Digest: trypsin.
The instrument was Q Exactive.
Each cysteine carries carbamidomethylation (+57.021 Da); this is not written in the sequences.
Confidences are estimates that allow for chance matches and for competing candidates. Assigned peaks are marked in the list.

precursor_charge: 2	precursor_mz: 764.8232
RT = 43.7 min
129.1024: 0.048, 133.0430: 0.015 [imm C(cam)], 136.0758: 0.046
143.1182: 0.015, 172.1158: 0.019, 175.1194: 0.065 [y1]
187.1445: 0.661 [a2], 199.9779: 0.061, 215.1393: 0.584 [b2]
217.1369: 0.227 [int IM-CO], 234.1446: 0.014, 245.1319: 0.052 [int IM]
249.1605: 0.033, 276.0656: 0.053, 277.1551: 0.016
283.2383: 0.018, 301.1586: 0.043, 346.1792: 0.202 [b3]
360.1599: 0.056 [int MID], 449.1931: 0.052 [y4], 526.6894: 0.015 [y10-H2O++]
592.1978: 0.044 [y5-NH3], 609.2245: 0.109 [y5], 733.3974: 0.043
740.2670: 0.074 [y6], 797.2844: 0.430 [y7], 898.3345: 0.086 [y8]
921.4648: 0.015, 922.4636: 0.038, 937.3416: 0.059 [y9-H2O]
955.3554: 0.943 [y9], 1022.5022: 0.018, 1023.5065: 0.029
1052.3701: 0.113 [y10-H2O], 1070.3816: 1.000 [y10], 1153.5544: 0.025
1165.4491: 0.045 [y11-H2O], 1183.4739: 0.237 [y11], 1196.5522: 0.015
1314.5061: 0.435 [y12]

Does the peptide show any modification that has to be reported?
Nope.

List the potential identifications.
TIMIDGTGMCGGCR, 0.99

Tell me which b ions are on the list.
b2 and b3.

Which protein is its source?
Sulfide dehydrogenase subunit beta (sudB, A0A0B7GTU7, Treponema phagedenis), residues 214 to 227; the same sequence is also encoded elsewhere (other genes: 4).

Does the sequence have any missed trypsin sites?
The peptide contains none.

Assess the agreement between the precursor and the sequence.
The m/z calculates to 764.8224, so the error is +1.1 ppm.